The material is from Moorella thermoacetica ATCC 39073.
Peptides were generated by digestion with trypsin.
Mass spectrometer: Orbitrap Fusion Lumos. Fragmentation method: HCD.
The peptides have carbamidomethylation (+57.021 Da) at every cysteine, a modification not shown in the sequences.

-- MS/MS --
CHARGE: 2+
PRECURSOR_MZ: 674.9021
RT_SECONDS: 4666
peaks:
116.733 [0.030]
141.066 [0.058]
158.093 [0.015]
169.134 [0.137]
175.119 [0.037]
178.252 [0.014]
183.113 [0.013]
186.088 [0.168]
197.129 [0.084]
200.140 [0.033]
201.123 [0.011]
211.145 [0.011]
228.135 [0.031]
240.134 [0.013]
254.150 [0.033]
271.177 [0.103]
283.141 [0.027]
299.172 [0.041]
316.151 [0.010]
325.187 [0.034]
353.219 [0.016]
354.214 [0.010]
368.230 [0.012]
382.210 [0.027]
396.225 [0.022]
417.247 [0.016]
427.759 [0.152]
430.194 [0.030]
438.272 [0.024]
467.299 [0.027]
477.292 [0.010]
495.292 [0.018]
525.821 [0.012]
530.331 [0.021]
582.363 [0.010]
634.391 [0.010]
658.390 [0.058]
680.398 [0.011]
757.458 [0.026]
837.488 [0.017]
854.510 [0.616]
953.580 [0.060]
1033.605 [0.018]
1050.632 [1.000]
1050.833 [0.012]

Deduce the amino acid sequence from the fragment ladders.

The precursor sits at m/z 674.9021 with charge 2+, so the neutral mass is 1347.790 Da.

y fragments, read from the C-terminus, starting with one water and one proton (19.018):
y1 175.119: +156.101 = R
y3 417.247: +242.128 = possibly E + L/I, or K + N (order not shown)
y4 530.331: +113.084 = L/I
y5 658.390: +128.059 = Q
y6 757.458: +99.068 = V
y7 854.510: +97.052 = P
y8 953.580: +99.070 = V
y9 1050.632: +97.052 = P
Subtract the last y ion from the whole peptide (MH+): 298.16 = residues not identified by this step

b ions in order from the N-terminus, measured from a proton (1.007):
b(n) 186.088: +185.081 = possibly A + N, or G + Q (order not shown)
b(n) 299.172: +113.084 = L/I
b(n) 396.225: +97.053 = P
b(n) 495.292: +99.067 = V

Sequence with mass gaps: [185.081]LPVPVQL[242.128]R. Each L may be isoleucine.

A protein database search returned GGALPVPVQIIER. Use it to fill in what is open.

GGA weighs 185.080, for the gap of 185.081.
IE weighs 242.127, for the gap of 242.128.
Peptide mass: 1347.787 Da (calculated).

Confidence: 0.99
What each peak is: a3 158.093, int(PV-CO) 169.134, y1 175.119, b3 186.088, int(PV) 197.129, int(VQ-CO) 200.140, int(LP) 211.145, int(VQ) 228.135, a4 271.177, b4 299.172, int(PVQ) 325.187, a5 368.230, b5 396.225, y3 417.247, y7^2 427.759, int(PVQI) 438.272, a6 467.299, y8^2 477.292, b6 495.292, y9^2 525.821, y4 530.331, y10^2 582.363, int(PVPVQI) 634.391, y5 658.390, int(PVQIIE) 680.398, y6 757.458, y7-NH3 837.488, y7 854.510, y8 953.580, y9-NH3 1033.605, y9 1050.632